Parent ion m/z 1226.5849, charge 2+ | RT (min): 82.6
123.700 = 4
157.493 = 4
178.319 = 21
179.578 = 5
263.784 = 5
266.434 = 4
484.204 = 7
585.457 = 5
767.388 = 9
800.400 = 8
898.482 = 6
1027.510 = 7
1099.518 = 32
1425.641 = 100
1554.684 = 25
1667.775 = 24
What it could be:
#1 DEGVSLAILEPNDPSDC(nem)AGLVGR | about even, 40%
#2 EEGVSVAILEPNDPSDC(nem)AGLVGR | less likely, 20%
More than one sequence is compatible with the scan.
Precursor neutral mass: 2451.155 Da
Identified fragments (top candidate): 800.400: y7; 1099.518: y10; 1425.641: y13; 1554.684: y14; 1667.775: y15; 898.482: b9; 767.388: b8-H2O

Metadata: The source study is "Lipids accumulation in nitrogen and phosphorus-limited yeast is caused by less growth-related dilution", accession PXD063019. Organisms in this study: Yarrowia lipolytica and Rhodotorula toruloides. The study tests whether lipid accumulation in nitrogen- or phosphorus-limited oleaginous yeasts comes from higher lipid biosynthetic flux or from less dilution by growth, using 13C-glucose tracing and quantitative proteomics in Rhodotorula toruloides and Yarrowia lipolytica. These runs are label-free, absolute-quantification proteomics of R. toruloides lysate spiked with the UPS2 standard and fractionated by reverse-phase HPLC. Sample details: strain: IFO0880; material: cells; method: label-free data-dependent acquisition, Orbitrap Fusion Lumos. Protease used: trypsin. Dissociation method: HCD.